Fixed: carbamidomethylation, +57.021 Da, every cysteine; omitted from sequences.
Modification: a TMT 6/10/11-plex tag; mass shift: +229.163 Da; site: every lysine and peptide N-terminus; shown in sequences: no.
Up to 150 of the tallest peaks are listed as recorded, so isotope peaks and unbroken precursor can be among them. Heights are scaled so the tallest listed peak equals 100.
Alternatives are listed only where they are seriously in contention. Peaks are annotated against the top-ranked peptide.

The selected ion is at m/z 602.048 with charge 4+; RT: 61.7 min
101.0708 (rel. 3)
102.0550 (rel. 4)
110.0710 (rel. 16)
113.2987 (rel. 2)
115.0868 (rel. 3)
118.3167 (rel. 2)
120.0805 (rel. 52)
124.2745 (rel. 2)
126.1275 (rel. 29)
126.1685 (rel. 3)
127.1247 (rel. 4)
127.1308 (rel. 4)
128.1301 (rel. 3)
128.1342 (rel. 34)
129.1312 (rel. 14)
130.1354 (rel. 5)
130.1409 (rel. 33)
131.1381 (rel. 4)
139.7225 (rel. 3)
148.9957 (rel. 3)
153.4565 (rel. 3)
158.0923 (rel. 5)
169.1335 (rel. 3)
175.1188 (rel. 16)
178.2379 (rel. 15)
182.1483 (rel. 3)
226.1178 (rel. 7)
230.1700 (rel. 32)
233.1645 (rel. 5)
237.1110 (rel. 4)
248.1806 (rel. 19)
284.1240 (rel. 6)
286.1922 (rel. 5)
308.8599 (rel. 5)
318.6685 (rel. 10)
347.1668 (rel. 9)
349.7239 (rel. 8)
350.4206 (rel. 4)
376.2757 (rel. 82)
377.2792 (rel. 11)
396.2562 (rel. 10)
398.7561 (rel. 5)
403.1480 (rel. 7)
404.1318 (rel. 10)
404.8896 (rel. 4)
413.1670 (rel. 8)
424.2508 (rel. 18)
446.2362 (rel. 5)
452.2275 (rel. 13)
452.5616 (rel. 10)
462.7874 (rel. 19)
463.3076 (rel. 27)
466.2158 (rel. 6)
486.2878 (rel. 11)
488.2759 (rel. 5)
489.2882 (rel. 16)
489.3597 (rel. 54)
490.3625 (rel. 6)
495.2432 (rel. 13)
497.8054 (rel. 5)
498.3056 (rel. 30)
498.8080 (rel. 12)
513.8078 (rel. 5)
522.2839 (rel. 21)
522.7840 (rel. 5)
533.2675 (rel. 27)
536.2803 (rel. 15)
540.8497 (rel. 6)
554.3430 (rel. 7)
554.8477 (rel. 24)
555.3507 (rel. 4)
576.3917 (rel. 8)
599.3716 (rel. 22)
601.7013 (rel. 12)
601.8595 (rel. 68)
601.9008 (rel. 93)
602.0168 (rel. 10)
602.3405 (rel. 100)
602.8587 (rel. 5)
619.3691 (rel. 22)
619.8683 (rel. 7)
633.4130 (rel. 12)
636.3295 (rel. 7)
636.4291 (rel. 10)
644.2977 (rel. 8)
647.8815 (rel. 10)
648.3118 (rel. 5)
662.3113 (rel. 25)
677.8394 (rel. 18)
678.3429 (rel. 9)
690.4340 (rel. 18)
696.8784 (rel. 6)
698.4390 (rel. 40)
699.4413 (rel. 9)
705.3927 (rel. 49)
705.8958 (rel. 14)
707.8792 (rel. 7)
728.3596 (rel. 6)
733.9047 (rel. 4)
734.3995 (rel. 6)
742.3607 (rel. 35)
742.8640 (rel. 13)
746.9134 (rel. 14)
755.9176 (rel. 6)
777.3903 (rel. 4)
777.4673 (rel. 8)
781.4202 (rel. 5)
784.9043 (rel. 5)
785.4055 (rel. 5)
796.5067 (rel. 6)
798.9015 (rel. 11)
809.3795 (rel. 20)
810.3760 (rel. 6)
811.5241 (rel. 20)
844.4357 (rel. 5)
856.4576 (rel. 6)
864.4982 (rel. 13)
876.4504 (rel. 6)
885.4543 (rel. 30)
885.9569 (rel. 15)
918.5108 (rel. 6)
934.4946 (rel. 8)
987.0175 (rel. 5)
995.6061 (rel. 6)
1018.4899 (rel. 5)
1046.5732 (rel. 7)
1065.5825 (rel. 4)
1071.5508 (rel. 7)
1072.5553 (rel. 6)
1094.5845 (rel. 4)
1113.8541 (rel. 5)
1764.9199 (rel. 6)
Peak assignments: y1 175.1188; y3 347.1668; y4 446.2362; y5 533.2675; y6 662.3113; y7 809.3795; b2 424.2508; b4 636.3295; b4(2+) 318.6685; b7 934.4946; b8 1071.5508; b8(2+) 536.2803; b11(2+) 677.8394; b11(3+) 452.2275; b12(2+) 742.3607; b12(3+) 495.2432; b13(2+) 798.9015; y1-17 158.0923; y6-18 644.2977; a2 396.2562; internal PAD 284.1240; internal PADE 413.1670; internal PDLQGH 648.3118; Q immonium 101.0708; E immonium 102.0550; H immonium 110.0710; F immonium 120.0805; intact tag 230.1700; reporter 126.1275; reporter 127.1247; reporter 127.1308; reporter 128.1301; reporter 128.1342; reporter 129.1312; reporter 130.1354; reporter 130.1409; reporter 131.1381; b11(3+) iso1 452.5616; b11(2+) iso1 678.3429; b12(2+) iso1 742.8640; y7 iso1 810.3760; b8 iso1 1072.5553
Candidates:
* GHPDLQGHPADEIFESVGDR	99%
Chemical formula: C101[13C]4H158N29[15N]O35
Calculated mass: 2404.1610 Da
Intensity explained: 32%
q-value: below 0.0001
Source protein: L-type lectin-like domain-containing protein (LMAN1, A0ABI7XWC2)
Protein positions: 318-337
Organism: Felis catus
Precursor neutral mass: 2404.163 Da

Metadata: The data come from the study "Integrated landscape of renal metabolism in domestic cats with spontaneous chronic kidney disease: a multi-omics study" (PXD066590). The sample analysed here came from Felis catus. Sample conditions: material: kidney medulla. Proteins were cut into peptides with trypsin. Instrument for these spectra: Orbitrap Fusion Lumos.